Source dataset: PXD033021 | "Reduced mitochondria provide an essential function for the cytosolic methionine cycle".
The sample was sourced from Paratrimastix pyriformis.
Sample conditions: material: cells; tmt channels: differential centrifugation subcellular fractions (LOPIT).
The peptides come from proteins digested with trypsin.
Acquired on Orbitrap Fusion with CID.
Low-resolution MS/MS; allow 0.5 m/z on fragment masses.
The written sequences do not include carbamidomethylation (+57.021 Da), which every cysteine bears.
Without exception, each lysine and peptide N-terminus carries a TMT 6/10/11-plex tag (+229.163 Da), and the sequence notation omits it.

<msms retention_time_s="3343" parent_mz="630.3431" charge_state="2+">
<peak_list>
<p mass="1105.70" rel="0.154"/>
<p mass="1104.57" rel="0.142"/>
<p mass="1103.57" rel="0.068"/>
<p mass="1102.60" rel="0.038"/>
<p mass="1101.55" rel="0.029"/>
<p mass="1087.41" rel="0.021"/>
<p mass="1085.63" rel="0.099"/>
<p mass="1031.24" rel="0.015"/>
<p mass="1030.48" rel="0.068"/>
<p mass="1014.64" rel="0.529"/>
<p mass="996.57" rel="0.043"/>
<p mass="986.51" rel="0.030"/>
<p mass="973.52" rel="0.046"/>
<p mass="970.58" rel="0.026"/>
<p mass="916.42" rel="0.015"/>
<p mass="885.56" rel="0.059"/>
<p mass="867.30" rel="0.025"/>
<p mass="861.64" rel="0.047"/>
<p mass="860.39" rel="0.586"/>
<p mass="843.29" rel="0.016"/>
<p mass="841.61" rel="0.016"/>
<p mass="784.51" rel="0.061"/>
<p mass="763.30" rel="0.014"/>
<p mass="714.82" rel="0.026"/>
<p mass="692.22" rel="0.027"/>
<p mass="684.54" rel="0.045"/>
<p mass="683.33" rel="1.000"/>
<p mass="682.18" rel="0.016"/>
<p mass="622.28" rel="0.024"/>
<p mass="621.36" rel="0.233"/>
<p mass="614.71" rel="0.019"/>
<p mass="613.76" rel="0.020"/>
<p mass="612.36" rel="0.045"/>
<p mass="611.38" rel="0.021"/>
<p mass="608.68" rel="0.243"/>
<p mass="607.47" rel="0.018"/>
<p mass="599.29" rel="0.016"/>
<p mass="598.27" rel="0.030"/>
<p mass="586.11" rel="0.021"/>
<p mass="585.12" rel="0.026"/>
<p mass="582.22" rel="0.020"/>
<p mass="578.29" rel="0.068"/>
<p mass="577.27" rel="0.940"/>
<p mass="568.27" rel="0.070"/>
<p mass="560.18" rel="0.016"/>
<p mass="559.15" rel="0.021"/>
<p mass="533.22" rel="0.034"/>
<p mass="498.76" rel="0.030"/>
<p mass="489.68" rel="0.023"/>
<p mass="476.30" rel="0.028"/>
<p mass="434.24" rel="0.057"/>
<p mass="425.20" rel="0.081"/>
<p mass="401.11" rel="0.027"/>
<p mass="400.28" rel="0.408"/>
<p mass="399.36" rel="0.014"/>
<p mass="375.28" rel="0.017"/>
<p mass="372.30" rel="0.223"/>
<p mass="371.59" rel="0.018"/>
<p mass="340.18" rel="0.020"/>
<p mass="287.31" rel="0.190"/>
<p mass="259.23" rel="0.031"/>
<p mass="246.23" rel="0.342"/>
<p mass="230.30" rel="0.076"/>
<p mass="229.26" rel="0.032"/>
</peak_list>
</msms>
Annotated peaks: y2 +AR (246.23) | y3 +E (375.28) | y4 +T (476.30) | y5 +T (577.27) | y6 +D (692.22) | y8 +PA (860.39) | y9 +L (973.52) | b1 +G (287.31) | b2 +L (400.28) | b4 +PA (568.27) | b5 +D (683.33) | b6 +T (784.51) | b7 +T (885.56) | b8 +E (1014.64) | b9 +A (1085.63) | y2-NH3 (229.26) | b8-H2O (996.57) | a1 (259.23) | a2 (372.30) | precursor-H2O^2 (621.36) | b2 iso1 (401.11) | y5 iso1 (578.29)
Possible sequences: {"GLPADTTEAR": "confident, 99%"}
Elemental formula: C50[13C]4H91N14[15N]O19
Bond coverage: 8 of 9
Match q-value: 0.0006
Taxon: Paratrimastix pyriformis
Order not shown by the fragments: P3-A4